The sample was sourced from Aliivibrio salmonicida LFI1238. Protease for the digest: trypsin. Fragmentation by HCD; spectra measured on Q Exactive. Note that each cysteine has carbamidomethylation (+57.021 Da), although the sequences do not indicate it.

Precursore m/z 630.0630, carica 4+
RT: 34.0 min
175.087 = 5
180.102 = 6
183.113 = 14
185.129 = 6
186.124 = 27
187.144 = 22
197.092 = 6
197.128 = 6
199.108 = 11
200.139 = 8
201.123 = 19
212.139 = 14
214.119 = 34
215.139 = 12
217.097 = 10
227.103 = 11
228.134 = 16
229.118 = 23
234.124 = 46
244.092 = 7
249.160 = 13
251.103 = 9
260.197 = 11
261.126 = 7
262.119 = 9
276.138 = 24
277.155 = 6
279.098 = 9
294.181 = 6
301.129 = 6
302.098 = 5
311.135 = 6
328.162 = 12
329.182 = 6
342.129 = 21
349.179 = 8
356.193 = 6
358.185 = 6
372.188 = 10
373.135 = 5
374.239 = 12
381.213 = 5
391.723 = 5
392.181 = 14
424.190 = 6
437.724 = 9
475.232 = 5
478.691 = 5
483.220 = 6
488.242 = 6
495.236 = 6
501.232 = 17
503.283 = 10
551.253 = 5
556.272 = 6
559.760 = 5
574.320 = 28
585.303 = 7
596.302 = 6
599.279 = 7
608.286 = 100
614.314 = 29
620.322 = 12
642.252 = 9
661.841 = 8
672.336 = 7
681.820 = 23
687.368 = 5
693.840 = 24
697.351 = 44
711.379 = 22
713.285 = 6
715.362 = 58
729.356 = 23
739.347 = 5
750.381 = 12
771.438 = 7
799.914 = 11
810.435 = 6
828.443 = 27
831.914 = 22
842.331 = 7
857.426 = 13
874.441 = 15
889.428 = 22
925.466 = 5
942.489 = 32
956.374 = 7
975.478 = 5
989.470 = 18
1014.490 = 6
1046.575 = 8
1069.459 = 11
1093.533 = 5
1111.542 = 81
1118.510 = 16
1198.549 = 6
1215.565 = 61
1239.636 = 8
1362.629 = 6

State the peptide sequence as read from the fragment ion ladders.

Precursor (4+) at m/z 630.0630: neutral mass 2516.223 Da.

y-ion series, C-terminus onward, starting at 19.018 (water plus a proton):
y2 260.197: +241.179 = possibly K + L/I (order not shown)
y3 374.239: +114.042 = N
y4 503.283: +129.044 = E
y5 574.320: +71.037 = A
y6 711.379: +137.059 = H
y7 874.441: +163.062 = Y
y8 989.470: +115.029 = D
y9 1118.510: +129.040 = E
y10 1215.565: +97.055 = P
y11 1362.629: +147.064 = F
Remainder from the last y ion to MH+: 1154.60 = an open gap

The b series is read from the N-terminus and starts from a proton (1.007):
b2 200.139: +199.132 = possibly A + K (order not shown)
b4 372.188: +172.049 = possibly D + G (order not shown)
b5 501.232: +129.044 = E
b6 614.314: +113.082 = L/I
b7 715.362: +101.048 = T
b8 828.443: +113.081 = L/I
b9 942.489: +114.046 = N

Joining the ladders at b 942.489 and y 1362.629: 213.12 = possibly G + R, or N + V (order not shown)

So far the sequence reads <199.132><172.049>ELTLN<213.12>FPEDYHAEN<241.179>, with masses in place of the unread parts. L stands for leucine or isoleucine, which have the same mass.

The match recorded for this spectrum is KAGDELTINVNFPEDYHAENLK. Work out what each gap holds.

- KA: calculated 199.132, observed 199.132
- GD: calculated 172.048, observed 172.049
- VN: calculated 213.111, observed 213.12
- LK: calculated 241.179, observed 241.179
The peptide's calculated mass is 2516.218 Da.

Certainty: almost certain, 99%
Fragment annotation: 608.286 y10 2+, 1215.565 y10, 715.362 b7, 234.124 int(NF-CO), 697.351 b7-H2O, 214.119 int(NV), 942.489 b9, 614.314 b6, 574.320 y5, 828.443 b8, 186.124 int(NV-CO), 681.820 y11 2+, 187.144 int(LT-CO), 711.379 y6, 342.129 int(PED), 989.470 y8, 501.232 b5, 228.134 int(IN), 1118.510 y9, 874.441 y7, 183.113 b2-NH3, 374.239 y3, 328.162 int(NVN), 215.139 int(LT), 227.103 int(PE), 260.197 y2, 199.108 int(PE-CO), 372.188 b4, 503.283 y4, 642.252 int(PEDYH), 262.119 int(NF), 437.724 y7 2+, 279.098 int(DY), 251.103 int(DY-CO), 200.139 b2, 349.179 b7-H2O 2+, 244.092 int(EN), 599.279 y10-H2O 2+, 483.220 b5-H2O, 301.129 int(YH), 810.435 b8-H2O, 713.285 int(PEDYHA), 358.185 b7 2+, 495.236 y8 2+, 329.182 int(TIN), 1362.629 y11, 596.302 b6-H2O, 197.128 int(LT-H2O), 356.193 y6 2+, 925.466 b9-NH3, 475.232 int(NVNF), 559.760 y9 2+, 302.098 int(GDE), 373.135 int(AGDE), 687.368 a7
Probable co-eluting peptide: IDYIM(ox)KPGEVGSGFSFK [z=3] - 229.118 b2, 294.181 y2, 381.213 y3, 392.181 b3, 585.303 y5, 672.336 y6, 729.356 y7, 1014.490 y10, 1111.542 y11, 1239.636 y12